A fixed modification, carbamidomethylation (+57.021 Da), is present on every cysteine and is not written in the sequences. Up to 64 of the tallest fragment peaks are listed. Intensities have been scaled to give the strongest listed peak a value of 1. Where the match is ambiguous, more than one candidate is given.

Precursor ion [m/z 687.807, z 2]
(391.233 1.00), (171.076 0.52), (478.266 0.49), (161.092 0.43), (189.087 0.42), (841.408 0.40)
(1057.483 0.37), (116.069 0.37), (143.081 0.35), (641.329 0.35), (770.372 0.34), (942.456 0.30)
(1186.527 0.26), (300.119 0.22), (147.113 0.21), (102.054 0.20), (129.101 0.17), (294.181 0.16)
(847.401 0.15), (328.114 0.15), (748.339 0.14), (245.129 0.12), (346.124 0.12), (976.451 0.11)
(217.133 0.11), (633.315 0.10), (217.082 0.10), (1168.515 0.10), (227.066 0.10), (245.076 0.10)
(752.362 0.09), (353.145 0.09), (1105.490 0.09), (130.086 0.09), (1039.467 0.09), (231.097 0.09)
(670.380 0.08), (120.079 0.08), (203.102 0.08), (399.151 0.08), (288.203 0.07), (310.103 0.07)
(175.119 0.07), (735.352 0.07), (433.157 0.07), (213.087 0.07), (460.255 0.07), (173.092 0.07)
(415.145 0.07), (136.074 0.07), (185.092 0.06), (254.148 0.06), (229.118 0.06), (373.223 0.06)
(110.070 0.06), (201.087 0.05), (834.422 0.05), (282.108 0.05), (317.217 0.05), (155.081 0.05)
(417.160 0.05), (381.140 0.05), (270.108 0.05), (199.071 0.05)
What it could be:
1. STEDTAEYSPFK: 0.99
Mods: none; Calculated mass: 1373.5987 Da; Bonds covered: 10 of 11; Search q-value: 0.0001; From protein: Androgen receptor (AR, P10275); Protein positions: 302-313; Stretches of unproven order: S1-T2
Peak assignments:
(391.233 1.00) y3, (171.076 0.52) b2-H2O, (478.266 0.49) y4, (161.092 0.43) a2, (189.087 0.42) b2, (841.408 0.40) y7
(1057.483 0.37) y9, (116.069 0.37) n/a, (143.081 0.35) n/a, (641.329 0.35) y5, (770.372 0.34) y6, (942.456 0.30) y8
(1186.527 0.26) y10, (300.119 0.22) b3-H2O, (147.113 0.21) y1, (102.054 0.20) E immonium, (129.101 0.17) y1-H2O, (294.181 0.16) y2
(847.401 0.15) n/a, (328.114 0.15) int. TED-H2O, (748.339 0.14) n/a, (245.129 0.12) int. PF, (346.124 0.12) int. TED, (976.451 0.11) n/a
(217.133 0.11) int. PF-CO, (633.315 0.10) n/a, (217.082 0.10) int. DT, (1168.515 0.10) y10-H2O, (227.066 0.10) int. ED-H2O, (245.076 0.10) int. ED
(752.362 0.09) y6-H2O, (353.145 0.09) n/a, (1105.490 0.09) n/a, (130.086 0.09) y1-NH3, (1039.467 0.09) y9-H2O, (231.097 0.09) int. TE
(670.380 0.08) n/a, (120.079 0.08) F immonium, (203.102 0.08) int. TE-CO, (399.151 0.08) n/a, (288.203 0.07) n/a, (310.103 0.07) n/a
(175.119 0.07) n/a, (735.352 0.07) n/a, (433.157 0.07) b4, (213.087 0.07) int. TE-H2O, (460.255 0.07) y4-H2O, (173.092 0.07) int. TA
(415.145 0.07) b4-H2O, (136.074 0.07) Y immonium, (185.092 0.06) int. SP, (254.148 0.06) n/a, (229.118 0.06) n/a, (373.223 0.06) y3-H2O
(110.070 0.06) n/a, (201.087 0.05) int. AE, (834.422 0.05) n/a, (282.108 0.05) n/a, (317.217 0.05) n/a, (155.081 0.05) int. TA-H2O
(417.160 0.05) int. EDTA, (381.140 0.05) n/a, (270.108 0.05) n/a, (199.071 0.05) int. DT-H2O

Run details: Sampled organism(s): Homo sapiens. Conditions of this sample: strain: VCaP; material: prostate cancer cell line. The proteins underwent trypsin digestion. Spectra were recorded on Q Exactive Plus using HCD fragmentation.